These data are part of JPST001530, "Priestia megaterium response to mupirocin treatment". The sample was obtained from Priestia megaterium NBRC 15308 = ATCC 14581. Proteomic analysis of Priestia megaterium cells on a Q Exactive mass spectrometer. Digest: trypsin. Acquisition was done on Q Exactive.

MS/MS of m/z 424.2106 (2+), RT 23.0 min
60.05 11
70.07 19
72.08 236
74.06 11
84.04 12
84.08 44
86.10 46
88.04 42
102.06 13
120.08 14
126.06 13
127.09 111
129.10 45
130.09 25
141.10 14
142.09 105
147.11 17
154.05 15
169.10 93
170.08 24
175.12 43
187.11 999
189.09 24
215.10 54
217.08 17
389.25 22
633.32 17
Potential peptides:
1. DVDETLR - moderate
Measured neutral mass: 846.407 Da
Ions assigned: 72.08 [imm. V], 74.06 [imm. T], 84.04 [imm. E-H2O], 86.10 [imm. L/I], 88.04 [a1], 102.06 [imm. E], 175.12 [y1], 187.11 [a2], 215.10 [b2], 389.25 [y3], 633.32 [y5]